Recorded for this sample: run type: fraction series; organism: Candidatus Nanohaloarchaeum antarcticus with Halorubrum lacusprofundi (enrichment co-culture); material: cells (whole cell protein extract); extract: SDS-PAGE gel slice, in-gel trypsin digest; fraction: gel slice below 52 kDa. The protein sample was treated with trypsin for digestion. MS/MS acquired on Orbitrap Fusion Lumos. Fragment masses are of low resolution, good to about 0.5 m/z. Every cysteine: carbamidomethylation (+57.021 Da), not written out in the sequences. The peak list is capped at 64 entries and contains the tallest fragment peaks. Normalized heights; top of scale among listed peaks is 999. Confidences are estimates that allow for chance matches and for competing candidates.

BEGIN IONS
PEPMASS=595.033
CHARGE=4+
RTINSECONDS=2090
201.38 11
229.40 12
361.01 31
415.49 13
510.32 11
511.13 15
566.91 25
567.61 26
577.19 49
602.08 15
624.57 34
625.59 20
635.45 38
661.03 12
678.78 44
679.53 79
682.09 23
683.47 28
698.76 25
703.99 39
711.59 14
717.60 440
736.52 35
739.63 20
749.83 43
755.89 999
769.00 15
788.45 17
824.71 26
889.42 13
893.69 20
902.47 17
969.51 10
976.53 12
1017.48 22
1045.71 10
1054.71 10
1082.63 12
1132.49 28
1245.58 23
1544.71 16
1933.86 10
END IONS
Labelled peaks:
361.01	y5++
566.91	y9++
624.57	y10++ +D
682.09	y11++ +D
824.71	y14++ +GLD
1017.48	y17++ +MVR
678.78	y17+++
1245.58	b11
736.52	b13++ +IL
Putative peptide: IDDMVRGLDDDILADEMERR (0.99)
Modifications: none
Molecular formula: C96H161N29O37S2
Theoretical neutral mass: 2376.1050 Da
Matched intensity: 11%
Bonds covered: 7 of 19
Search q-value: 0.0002
Neutral mass: 2376.103 Da
Residues whose order the peaks leave open: I1-D3, M4-R6, G7-D9, A14-D15, E16-R20